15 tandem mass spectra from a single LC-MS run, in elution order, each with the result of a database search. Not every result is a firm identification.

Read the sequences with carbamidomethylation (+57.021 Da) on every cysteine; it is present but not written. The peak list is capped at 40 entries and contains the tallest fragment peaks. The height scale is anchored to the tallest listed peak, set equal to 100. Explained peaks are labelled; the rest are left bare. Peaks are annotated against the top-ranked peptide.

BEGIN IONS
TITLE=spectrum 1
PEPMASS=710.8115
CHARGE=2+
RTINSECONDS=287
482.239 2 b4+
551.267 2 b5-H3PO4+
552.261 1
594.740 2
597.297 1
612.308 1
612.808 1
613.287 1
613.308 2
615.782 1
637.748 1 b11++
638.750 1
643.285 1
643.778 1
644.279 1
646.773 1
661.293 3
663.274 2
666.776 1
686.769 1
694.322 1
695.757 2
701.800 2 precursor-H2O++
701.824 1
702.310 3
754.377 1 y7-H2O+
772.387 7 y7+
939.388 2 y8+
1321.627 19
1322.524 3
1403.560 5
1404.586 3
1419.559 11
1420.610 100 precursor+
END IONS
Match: HSEKS(+79.97)PPSTENK - highly likely, 90%
Chemical formula: C55H90N17O25P
Precursor error: +3.7 ppm

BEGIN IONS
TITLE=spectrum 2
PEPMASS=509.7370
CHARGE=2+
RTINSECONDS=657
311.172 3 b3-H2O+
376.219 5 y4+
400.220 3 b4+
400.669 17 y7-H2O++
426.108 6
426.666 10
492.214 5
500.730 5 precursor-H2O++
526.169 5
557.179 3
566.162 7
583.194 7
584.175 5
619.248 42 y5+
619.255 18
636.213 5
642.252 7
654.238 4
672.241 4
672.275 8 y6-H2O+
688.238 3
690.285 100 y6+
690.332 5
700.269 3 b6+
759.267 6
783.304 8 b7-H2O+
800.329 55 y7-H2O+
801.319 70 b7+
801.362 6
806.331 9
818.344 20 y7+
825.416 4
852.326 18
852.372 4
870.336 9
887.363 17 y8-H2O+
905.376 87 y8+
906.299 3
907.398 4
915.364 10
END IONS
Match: LSQAY(+79.97)GTAK - almost certain, 99%
Chemical formula: C41H68N11O17P
Precursor error: +6.1 ppm

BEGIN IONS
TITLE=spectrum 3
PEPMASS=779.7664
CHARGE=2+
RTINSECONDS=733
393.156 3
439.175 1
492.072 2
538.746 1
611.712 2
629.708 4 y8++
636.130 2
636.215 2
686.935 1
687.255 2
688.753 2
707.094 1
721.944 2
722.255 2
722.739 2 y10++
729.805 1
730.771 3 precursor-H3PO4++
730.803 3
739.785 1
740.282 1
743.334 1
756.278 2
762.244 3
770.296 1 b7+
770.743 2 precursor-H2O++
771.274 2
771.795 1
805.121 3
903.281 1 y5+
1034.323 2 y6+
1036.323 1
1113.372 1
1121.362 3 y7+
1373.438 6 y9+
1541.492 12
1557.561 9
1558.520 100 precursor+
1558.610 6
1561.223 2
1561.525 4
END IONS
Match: NADHSMNY(+79.97)QY(+79.97)R - highly likely, 90%
Chemical formula: C58H85N19O26P2S
Precursor error: +4.7 ppm

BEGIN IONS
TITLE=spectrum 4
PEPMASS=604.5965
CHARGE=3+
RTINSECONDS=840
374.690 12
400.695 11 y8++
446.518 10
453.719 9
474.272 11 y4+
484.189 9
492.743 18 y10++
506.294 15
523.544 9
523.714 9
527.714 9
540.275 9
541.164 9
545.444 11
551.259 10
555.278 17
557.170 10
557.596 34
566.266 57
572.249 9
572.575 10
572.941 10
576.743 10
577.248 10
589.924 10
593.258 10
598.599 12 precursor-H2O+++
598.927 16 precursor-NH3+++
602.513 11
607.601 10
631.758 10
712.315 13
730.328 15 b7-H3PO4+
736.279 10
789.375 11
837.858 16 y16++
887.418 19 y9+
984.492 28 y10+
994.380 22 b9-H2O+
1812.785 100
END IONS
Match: HPSHSTT(+79.97)PSGPGDEVAR - less likely, 30% or HPSHS(+79.97)TTPSGPGDEVAR - less likely, 25% or HPS(+79.97)HSTTPSGPGDEVAR - less likely, 20% or HPSHST(+79.97)TPSGPGDEVAR - less likely, 15%
The fragments leave the site open.

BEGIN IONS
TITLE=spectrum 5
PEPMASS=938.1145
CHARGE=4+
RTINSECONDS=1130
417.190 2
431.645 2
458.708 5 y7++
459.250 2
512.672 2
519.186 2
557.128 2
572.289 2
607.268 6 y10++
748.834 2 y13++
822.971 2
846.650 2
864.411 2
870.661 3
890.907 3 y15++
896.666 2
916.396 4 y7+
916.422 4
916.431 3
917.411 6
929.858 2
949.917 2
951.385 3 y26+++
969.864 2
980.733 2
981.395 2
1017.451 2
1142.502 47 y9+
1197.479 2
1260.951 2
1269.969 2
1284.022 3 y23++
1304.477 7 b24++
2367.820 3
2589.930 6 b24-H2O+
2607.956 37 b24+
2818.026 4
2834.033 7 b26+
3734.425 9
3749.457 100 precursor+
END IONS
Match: QRSDDES(+79.97)PSTSSGSS(+79.97)DADQRDPAAPEPEEQEER - less likely, 5% or QRSDDES(+79.97)PSTSSGS(+79.97)SDADQRDPAAPEPEEQEER - less likely, 5% or QRSDDES(+79.97)PSTSS(+79.97)GSSDADQRDPAAPEPEEQEER - less likely, 5% or QRSDDES(+79.97)PSTS(+79.97)SGSSDADQRDPAAPEPEEQEER - less likely, 5%
The fragments leave the site open.

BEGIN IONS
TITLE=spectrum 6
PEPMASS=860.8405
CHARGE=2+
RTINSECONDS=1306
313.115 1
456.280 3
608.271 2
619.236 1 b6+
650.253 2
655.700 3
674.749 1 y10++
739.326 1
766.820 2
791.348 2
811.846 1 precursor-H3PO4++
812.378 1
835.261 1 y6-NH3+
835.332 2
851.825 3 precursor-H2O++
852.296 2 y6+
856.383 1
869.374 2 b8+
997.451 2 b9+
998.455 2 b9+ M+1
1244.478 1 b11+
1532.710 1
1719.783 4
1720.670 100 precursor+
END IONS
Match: LGSDMDHLQSCY(+79.97)SK - about even, 55% or LGSDMDHLQSCYS(+79.97)K - less likely, 25% or LGSDMDHLQS(+79.97)CYSK - less likely, 5%
The fragments leave the site open.

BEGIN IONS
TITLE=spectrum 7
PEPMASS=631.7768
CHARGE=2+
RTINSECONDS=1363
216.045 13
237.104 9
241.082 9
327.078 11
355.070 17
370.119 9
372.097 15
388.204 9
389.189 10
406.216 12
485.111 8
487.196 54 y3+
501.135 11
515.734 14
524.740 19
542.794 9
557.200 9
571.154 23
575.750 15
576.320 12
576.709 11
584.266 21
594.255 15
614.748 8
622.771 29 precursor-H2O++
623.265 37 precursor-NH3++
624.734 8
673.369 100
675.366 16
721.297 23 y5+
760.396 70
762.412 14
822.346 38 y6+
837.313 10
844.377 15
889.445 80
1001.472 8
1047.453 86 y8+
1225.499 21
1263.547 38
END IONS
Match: QSPQTSFPY(+79.97)K - highly likely, 90%
Chemical formula: C54H80N13O20P
Precursor error: +0.8 ppm

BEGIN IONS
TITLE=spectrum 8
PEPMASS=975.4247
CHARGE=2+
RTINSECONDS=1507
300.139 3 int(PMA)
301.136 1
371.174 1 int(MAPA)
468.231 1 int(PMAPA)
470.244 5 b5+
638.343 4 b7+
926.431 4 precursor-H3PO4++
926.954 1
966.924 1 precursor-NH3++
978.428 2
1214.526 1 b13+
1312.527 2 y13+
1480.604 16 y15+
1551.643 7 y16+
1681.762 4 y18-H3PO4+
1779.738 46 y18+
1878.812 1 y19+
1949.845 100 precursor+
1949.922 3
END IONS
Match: AVPMAPAPAS(+79.97)PGSSNDSSAR - less likely, 35% or AVPMAPAPASPGSSNDSS(+79.97)AR - less likely, 15% or AVPMAPAPASPGSSNDS(+79.97)SAR - less likely, 15% or AVPMAPAPASPGSS(+79.97)NDSSAR - less likely, 15%
The fragments leave the site open.

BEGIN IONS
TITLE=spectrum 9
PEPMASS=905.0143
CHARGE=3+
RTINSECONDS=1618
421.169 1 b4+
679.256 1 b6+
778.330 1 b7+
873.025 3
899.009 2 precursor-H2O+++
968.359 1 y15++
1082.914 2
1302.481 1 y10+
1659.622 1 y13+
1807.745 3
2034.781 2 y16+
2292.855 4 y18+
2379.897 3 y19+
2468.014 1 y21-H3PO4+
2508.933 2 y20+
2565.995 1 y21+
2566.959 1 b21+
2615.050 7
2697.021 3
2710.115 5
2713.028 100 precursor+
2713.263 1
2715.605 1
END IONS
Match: FGESEEVEM(+15.99)EVES(+79.97)DEEDDKQEK - highly likely, 90%
Chemical formula: C106H162N25O54PS
Precursor error: +2.0 ppm

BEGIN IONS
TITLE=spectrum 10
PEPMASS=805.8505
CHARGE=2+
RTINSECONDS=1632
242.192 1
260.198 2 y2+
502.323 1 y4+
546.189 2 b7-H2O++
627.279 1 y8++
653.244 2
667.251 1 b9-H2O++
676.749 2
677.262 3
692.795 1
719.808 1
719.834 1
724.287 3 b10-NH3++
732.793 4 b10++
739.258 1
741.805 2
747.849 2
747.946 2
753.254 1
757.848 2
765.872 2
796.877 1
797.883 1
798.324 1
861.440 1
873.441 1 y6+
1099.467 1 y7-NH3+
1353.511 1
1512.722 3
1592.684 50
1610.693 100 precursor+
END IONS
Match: EVEHY(+79.97)KY(+79.97)ELLK - highly likely, 90%
Chemical formula: C68H105N15O26P2
Precursor error: +2.1 ppm

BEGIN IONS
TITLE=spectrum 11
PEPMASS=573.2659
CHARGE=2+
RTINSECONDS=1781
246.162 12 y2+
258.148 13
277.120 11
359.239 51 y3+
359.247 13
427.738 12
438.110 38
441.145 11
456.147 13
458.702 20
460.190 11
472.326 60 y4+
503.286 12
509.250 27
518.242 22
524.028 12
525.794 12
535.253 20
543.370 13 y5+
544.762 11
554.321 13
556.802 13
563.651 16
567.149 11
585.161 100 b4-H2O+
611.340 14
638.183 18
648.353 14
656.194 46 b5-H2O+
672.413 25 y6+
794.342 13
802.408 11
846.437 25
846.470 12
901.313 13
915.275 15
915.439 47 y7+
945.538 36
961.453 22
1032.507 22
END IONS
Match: ETY(+79.97)EALLAR - highly likely, 95%
Chemical formula: C47H77N12O19P
Precursor error: +0.6 ppm

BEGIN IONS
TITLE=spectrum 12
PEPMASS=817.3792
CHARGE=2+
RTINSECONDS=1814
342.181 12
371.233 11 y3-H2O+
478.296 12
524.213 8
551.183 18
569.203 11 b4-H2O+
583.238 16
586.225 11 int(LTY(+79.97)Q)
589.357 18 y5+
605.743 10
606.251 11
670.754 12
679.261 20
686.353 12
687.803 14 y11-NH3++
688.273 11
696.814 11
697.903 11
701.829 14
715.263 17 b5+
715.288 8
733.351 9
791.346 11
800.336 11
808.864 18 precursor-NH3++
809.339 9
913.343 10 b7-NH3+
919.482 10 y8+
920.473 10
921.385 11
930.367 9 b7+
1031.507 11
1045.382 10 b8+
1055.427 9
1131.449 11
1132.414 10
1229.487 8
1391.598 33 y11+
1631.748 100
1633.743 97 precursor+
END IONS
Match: ELTY(+79.97)QNTDLSEIK - highly likely, 90%
Chemical formula: C67H109N16O29P
Precursor error: +9.4 ppm

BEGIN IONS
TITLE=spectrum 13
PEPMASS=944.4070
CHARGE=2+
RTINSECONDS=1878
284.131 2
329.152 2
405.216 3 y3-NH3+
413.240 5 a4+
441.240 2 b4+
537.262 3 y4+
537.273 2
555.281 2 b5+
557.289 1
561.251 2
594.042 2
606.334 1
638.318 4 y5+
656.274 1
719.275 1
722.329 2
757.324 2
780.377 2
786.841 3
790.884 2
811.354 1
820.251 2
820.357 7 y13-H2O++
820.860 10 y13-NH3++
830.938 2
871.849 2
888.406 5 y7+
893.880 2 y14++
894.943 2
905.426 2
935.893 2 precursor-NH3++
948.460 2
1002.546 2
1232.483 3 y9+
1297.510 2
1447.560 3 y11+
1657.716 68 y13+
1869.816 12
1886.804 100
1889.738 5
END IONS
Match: TEPINTTY(+79.97)SYTDFQK - about even, 60% or TEPINTT(+79.97)YSYTDFQK - less likely, 30% or TEPINT(+79.97)TYSYTDFQK - less likely, 5%
The fragments leave the site open.

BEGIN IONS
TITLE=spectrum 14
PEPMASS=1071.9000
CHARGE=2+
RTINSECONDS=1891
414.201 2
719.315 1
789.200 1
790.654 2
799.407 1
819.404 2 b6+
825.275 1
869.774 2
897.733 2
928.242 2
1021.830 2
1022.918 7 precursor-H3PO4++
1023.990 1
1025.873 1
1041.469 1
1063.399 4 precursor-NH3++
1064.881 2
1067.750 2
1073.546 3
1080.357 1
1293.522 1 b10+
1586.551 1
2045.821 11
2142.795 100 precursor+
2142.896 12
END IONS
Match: YREVRDEDDDWSS(+79.97)DEF - less likely, 30% or YREVRDEDDDWS(+79.97)SDEF - less likely, 30%
The fragments leave the site open.

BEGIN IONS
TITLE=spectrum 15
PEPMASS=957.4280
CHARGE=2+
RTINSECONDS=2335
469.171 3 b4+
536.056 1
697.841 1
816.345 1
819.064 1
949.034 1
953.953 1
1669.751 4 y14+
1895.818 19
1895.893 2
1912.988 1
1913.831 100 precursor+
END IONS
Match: EDSHPFDLGLY(+79.97)NEAVK - about even, 55%

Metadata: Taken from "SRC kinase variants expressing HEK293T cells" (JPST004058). Taxonomy: Homo sapiens. The sample: strain: HEK293T; material: cell lysate; extract: TiO2 phosphopeptide enrichment. Proteins were cut into peptides with trypsin.